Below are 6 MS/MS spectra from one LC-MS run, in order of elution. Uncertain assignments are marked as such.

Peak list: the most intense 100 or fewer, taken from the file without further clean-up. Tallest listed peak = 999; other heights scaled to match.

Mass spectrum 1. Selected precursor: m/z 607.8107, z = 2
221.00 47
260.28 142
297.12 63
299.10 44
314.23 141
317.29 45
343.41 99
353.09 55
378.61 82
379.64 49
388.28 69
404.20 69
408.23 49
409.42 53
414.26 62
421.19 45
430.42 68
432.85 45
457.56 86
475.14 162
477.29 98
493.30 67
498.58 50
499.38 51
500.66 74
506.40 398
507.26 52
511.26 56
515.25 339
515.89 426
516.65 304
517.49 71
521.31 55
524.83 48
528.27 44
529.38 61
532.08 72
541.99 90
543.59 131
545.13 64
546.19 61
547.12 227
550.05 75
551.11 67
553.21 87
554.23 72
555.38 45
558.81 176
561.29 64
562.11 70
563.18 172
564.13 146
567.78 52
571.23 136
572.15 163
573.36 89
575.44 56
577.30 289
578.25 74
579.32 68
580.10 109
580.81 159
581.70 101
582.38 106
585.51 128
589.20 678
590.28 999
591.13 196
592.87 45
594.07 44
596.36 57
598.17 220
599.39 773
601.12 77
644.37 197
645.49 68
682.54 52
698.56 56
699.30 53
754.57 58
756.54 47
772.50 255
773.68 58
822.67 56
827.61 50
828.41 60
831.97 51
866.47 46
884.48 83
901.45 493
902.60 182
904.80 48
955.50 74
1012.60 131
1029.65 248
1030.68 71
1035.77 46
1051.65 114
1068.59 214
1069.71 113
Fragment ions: 260.28 = y2; 388.28 = y3; 644.37 = y5; 772.50 = y6; 901.45 = y7; 1029.65 = y8; 515.25 = y8 2+; 314.23 = b3; 571.23 = b5; 699.30 = b6; 955.50 = b8; 1068.59 = b9; 499.38 = y4-NH3; 884.48 = y7-NH3; 1012.60 = y8-NH3; 506.40 = y8-H2O 2+; 297.12 = b3-NH3; 1051.65 = b9-NH3; 645.49 = y5 iso1; 773.68 = y6 iso1; 902.60 = y7 iso1; 1030.68 = y8 iso1; 1069.71 = b9 iso1
Proposed peptide: NAQEQQQQLK 99%

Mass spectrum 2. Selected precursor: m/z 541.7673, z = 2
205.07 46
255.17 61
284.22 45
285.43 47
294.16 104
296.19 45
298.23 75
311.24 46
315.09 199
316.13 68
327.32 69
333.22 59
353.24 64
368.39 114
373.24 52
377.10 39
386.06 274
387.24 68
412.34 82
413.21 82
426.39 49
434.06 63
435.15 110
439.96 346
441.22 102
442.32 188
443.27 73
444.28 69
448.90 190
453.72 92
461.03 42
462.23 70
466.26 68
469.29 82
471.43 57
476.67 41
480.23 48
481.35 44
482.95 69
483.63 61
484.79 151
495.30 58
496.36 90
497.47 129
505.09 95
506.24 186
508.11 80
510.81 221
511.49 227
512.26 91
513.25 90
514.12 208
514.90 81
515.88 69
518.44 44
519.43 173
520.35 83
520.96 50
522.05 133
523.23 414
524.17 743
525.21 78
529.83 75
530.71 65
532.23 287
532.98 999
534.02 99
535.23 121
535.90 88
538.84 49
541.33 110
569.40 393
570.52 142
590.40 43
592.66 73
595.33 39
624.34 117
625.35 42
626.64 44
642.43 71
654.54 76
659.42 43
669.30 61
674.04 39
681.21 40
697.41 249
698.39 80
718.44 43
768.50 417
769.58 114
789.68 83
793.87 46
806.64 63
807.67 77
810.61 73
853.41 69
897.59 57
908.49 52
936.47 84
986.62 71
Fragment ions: 294.16 = y2; 441.22 = y3; 569.40 = y5; 697.41 = y6; 768.50 = y7; 448.90 = y8 2+; 506.24 = y9 2+; 315.09 = b3; 386.06 = b4; 514.12 = b5; 642.43 = b7; 936.47 = b9; 495.30 = y4-NH3; 298.23 = b3-NH3; 496.36 = b5-H2O; 624.34 = b7-H2O; 532.98 = p-H2O 2+; 387.24 = b4 iso1; 570.52 = y5 iso1; 698.39 = y6 iso1; 769.58 = y7 iso1
Proposed peptide: ADQAQGAFFK 99%

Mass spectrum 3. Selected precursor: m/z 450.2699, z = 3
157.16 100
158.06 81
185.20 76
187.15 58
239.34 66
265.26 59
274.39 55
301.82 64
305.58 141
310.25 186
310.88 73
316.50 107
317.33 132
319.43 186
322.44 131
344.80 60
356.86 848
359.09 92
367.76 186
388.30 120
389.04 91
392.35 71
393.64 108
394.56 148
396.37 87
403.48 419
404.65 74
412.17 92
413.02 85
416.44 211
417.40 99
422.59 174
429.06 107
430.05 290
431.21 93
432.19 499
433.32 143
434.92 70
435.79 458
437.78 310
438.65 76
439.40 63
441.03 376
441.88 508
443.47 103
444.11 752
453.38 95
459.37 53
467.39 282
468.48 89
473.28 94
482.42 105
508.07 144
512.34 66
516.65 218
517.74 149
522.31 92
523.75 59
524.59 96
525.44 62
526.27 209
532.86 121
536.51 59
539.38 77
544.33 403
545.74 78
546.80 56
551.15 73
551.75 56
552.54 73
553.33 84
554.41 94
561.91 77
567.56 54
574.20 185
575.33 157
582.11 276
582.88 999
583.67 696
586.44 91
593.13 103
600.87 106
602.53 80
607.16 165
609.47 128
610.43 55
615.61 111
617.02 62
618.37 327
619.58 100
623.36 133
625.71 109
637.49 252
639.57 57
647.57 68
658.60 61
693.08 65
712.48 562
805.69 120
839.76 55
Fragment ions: 317.33 = y3; 416.44 = y4; 544.33 = y5; 712.48 = y7; 356.86 = y7 2+; 582.88 = y11 2+; 639.57 = y12 2+; 185.20 = b2; 536.51 = b5; 637.49 = b6; 319.43 = b6 2+; 367.76 = b7 2+; 403.48 = b8 2+; 467.39 = b9 2+; 157.16 = a2
Proposed peptide: ALTHITPAQVVAK 99%

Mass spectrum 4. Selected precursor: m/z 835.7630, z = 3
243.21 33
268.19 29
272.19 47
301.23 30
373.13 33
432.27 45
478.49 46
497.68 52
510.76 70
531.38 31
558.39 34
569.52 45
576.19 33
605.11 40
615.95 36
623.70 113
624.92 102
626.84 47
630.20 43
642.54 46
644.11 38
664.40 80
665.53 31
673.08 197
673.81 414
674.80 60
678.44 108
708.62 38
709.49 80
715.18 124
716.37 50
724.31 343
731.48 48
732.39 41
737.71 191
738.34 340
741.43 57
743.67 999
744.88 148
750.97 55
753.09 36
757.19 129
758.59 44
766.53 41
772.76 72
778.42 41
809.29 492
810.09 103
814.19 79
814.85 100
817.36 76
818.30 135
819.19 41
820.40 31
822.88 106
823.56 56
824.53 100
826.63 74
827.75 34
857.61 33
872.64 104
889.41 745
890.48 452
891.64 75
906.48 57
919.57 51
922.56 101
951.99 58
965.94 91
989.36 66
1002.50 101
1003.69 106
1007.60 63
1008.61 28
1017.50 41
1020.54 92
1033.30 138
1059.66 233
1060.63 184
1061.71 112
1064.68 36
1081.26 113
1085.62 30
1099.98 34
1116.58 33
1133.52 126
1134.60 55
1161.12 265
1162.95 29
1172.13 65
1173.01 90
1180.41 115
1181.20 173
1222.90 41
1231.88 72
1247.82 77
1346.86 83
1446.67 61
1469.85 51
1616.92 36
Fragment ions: 664.40 = y6; 889.41 = y8; 1002.50 = y9; 1059.66 = y10; 743.67 = y14 2+; 965.94 = y18 2+; 243.21 = b2; 576.19 = b5; 919.57 = b8; 1020.54 = b9; 1133.52 = b10; 623.70 = b11 2+; 673.81 = b12 2+; 1446.67 = b13; 724.31 = b13 2+; 1616.92 = b15; 809.29 = b15 2+; 857.61 = b16 2+; 373.13 = b3-NH3; 1116.58 = b10-NH3; 1180.41 = b22 2+ or y22-H2O 2+; 665.53 = y6 iso1; 890.48 = y8 iso1; 1060.63 = y10 iso1; 1134.60 = b10 iso1
Proposed peptide: QNFGEDEVTIIVTGLPQTSETVK 99%

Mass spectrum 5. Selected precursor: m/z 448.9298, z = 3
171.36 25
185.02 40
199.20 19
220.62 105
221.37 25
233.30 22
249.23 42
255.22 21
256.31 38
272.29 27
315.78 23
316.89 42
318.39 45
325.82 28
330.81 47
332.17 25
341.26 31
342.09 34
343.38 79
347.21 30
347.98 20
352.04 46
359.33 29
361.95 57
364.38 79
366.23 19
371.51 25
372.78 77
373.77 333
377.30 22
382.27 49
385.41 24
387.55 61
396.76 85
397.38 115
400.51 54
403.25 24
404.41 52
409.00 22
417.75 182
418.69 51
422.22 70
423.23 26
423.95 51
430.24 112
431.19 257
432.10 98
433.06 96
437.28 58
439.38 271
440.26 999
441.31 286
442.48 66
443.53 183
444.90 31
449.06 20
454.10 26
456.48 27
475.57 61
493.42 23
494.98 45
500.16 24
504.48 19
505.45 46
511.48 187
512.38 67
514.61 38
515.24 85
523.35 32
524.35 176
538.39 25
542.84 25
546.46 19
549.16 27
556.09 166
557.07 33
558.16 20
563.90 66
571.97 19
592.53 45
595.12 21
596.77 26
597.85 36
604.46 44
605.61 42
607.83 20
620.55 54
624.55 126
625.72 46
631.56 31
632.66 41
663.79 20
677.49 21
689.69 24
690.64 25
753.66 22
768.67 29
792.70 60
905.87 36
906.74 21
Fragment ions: 272.29 = y2; 343.38 = y3; 440.26 = y4; 220.62 = y4 2+; 511.48 = y5; 624.55 = y6; 753.66 = y7; 592.53 = b5; 417.75 = b7 2+ or y8-H2O 2+; 441.31 = y4 iso1; 512.38 = y5 iso1; 625.72 = y6 iso1
Proposed peptide: HQKVVEIAPAPR 99%

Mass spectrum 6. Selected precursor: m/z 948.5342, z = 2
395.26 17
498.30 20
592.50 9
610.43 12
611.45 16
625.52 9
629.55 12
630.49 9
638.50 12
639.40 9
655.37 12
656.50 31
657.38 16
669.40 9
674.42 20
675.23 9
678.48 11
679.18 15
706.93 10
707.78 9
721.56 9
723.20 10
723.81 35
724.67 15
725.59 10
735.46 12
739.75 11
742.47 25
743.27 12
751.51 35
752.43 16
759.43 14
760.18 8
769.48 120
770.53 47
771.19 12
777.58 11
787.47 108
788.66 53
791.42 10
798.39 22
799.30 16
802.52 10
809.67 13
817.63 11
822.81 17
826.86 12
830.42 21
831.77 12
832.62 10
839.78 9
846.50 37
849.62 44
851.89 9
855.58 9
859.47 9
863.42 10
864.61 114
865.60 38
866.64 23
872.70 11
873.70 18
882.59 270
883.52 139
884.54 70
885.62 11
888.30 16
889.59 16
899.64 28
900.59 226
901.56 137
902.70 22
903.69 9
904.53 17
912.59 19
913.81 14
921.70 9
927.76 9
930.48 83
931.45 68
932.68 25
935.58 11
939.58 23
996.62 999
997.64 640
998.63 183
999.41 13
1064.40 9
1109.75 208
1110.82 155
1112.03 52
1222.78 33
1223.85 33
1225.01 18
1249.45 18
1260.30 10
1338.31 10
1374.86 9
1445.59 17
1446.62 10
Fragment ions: 899.64 = y8; 996.62 = y9; 1109.75 = y10; 1222.78 = y11; 674.42 = b7; 787.47 = b8; 900.59 = b9; 656.50 = b7-H2O; 769.48 = b8-H2O; 882.59 = b9-H2O; 939.58 = p-H2O 2+; 657.38 = b7-H2O iso1; 675.23 = b7 iso1; 770.53 = b8-H2O iso1; 788.66 = b8 iso1; 883.52 = b9-H2O iso1; 901.56 = b9 iso1; 1110.82 = y10 iso1
Proposed peptide: GTSSLDLIIPPPVNFLGR 60%

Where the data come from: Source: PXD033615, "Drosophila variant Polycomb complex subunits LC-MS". Species: Drosophila melanogaster. Affinity purification mass spectrometry of crosslinked Polycomb complex subunits from Drosophila embryo nuclei was used to identify alternative PRC2 forms and variant PRC1 complexes. Tagged bait proteins were purified with BioTAP-XL tandem affinity purification or a split-tag approach that requires two subunits to be tagged at once. Sample conditions: material: embryo nuclear extract; time: 12 to 24 h embryos; treatment: bait Ez and jing (split-tag); genotype: split-tag transgenic line; method: split-tag affinity purification. Protein digestion was performed with trypsin. Fragmentation by CID. Low-resolution MS/MS; allow 0.5 m/z on fragment masses.